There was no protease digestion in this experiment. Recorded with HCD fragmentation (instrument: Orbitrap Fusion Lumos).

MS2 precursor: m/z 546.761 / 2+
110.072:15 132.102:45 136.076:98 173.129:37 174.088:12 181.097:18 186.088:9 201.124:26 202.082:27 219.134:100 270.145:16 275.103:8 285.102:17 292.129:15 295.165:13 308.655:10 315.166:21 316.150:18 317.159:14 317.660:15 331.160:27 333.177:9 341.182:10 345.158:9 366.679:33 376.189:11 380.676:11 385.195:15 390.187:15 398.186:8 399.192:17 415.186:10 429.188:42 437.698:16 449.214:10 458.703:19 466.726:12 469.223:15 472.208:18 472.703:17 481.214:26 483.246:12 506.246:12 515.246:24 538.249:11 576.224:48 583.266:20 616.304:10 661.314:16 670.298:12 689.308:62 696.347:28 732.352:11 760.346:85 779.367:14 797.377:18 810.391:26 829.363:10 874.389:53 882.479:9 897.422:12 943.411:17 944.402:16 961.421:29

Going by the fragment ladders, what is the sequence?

Converting the precursor at m/z 546.761 (2+) to neutral mass gives 1091.507 Da.

In the y series, reading runs from the C-terminus and begins at water plus a proton (19.018):
y1 132.102: +113.084 = L/I
y2 219.134: +87.032 = S
y3 333.177: +114.043 = N
The last y ion falls 759.34 short of MH+, which corresponds to a gap of unknown composition

b ladder, starting at 1.007 for a proton, read from the N-terminus:
b2 292.129: +291.122 = a gap (could be Q + Y, in either order)
b3 429.188: +137.059 = H
b4 576.224: +147.036 = M(+15.99)
b5 689.308: +113.084 = L/I
b6 760.346: +71.038 = A
b7 874.389: +114.043 = N
b8 961.421: +87.032 = S
Between the last b ion and the whole peptide (MH+ - H2O): 113.08 = L/I

These steps get as far as [gap 291.122]HM[Oxidation]LANSL, leaving the gaps open. L stands for leucine or isoleucine, which have the same mass.

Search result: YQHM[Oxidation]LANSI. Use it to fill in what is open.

291.122: YQ, 291.122 by calculation
The whole peptide comes to 1091.507 Da, against 1091.507 measured.

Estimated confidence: 99%
Ions assigned: 110.07 immonium H | 132.10 y1 | 136.08 immonium Y | 174.09 internal NS-CO | 186.09 internal AN | 201.12 y2-H2O | 202.08 internal NS | 219.13 y2 | 275.10 b2-NH3 | 285.10 internal HM[Oxidation] | 292.13 b2 | 315.17 y3-H2O | 316.15 y3-NH3 | 333.18 y3 | 345.16 b5++ | 380.68 b6++ | 398.19 internal HM[Oxidation]L | 429.19 b3 | 437.70 b7++ | 469.22 internal HM[Oxidation]LA | 472.21 b8-H2O++ | 472.70 b8-NH3++ | 481.21 b8++ | 538.25 precursor-NH3++ | 576.22 b4 | 661.31 a5 | 689.31 b5 | 696.35 b6-CH4SO | 732.35 a6 | 760.35 b6 | 810.39 b7-CH4SO | 874.39 b7 | 897.42 b8-CH4SO | 943.41 b8-H2O | 944.40 b8-NH3 | 961.42 b8